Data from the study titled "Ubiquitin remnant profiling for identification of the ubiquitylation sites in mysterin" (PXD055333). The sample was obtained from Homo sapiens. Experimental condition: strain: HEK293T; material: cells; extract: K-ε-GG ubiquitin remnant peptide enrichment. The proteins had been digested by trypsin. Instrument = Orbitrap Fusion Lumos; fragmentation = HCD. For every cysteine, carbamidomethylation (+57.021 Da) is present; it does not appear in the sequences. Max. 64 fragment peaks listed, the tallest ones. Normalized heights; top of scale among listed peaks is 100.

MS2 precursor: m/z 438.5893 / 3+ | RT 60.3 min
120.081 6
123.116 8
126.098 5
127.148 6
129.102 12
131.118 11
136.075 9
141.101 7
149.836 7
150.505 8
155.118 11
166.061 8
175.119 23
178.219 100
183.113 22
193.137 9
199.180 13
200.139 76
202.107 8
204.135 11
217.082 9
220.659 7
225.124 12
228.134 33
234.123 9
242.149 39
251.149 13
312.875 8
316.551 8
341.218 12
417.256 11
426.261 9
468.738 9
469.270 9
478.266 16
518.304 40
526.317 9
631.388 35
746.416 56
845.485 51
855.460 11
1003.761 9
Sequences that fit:
#1 NLLQVDLTK(+114.04)R | 99%
Elemental formula: C56H100N18O18 | Monoisotopic mass: 1312.7463 Da | Intensity explained: 51% | Neutral mass: 1312.746 Da | Order taken from the database: N1-L2
Annotated peaks:
mz,ion
200.139,a2
746.416,y5
845.485,y6
518.304,y3
242.149,internal LQ
631.388,y4
228.134,b2
175.119,y1
478.266,y7-18^2+
341.218,b3
417.256,y2